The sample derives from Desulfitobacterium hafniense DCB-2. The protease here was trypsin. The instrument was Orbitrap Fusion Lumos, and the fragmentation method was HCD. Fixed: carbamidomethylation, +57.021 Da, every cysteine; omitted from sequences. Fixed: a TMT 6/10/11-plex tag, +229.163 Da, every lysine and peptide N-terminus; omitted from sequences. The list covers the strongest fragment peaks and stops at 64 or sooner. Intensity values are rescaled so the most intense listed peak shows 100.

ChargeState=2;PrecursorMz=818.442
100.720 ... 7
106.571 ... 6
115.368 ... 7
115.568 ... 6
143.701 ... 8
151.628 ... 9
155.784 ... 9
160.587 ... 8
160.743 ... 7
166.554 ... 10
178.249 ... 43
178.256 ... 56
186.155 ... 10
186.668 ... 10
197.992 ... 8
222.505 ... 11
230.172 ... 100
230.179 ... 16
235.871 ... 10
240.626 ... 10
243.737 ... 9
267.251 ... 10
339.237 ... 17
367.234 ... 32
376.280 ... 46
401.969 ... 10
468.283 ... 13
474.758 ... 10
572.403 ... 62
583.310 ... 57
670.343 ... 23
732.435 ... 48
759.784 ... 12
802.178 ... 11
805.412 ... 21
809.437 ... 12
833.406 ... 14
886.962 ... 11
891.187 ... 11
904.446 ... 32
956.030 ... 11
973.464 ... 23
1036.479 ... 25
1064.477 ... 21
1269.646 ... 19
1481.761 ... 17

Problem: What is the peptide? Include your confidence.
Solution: HTDSYACPVK
ID confidence: secure, 99%
Alternative assignments: none

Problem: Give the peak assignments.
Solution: 376.280 (y(1) +K) | 572.403 (y(3) +PV) | 732.435 (y(4) +C) | 1269.646 (y(9)) | 367.234 (b(1) +H) | 468.283 (b(2) +T) | 583.310 (b(3) +D) | 670.343 (b(4) +S) | 833.406 (b(5) +Y) | 904.446 (b(6) +A) | 1064.477 (b(7) +C) | 339.237 (a(1)) | 805.412 (a(5)) | 1036.479 (a(7)) | 809.437 (prec-H2O^2) | 230.172 (whole tag)

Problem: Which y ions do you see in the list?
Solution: y1, y3, y4 and y9.

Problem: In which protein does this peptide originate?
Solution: DEAD/DEAH box helicase domain protein (Dhaf_3073, B8G035), residues 489 to 498.

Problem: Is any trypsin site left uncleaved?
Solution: No missed cleavages.

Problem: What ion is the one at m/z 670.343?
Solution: The peak at m/z 670.343 is assigned to b(4), which represents the first 4 residues (HTDS), charge 1+.